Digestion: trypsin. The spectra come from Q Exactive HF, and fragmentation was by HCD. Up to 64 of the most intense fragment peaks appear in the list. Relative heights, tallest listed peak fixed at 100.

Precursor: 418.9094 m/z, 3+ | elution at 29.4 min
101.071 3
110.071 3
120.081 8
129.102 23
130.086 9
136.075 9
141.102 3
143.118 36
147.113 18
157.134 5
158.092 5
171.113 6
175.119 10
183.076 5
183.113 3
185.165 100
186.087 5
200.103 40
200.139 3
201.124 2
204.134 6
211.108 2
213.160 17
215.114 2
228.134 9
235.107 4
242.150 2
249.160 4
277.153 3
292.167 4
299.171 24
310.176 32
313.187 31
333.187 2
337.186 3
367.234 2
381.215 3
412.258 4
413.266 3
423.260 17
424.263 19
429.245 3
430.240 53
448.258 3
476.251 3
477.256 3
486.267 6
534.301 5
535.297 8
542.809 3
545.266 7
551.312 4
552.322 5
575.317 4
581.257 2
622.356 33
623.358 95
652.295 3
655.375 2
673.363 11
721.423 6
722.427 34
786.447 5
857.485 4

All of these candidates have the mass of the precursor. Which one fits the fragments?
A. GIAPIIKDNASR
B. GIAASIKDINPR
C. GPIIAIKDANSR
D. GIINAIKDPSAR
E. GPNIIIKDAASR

D = GIINAIKDPSAR. Matches among the b and y ions: 5 for A, 5 for B, 1 for C, 12 for D and 2 for E.

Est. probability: 99%
Peak labels:
143.118 → a2
158.092 → y1-NH3
171.113 → b2
175.119 → y1
299.171 → int INA
333.187 → y3
337.186 → y6++
381.215 → b4-NH3
412.258 → int IINA
429.245 → y8++
430.240 → y4
486.267 → y9++
534.301 → y10-NH3++
542.809 → y10++
545.266 → y5
673.363 → y6
786.447 → y7
857.485 → y8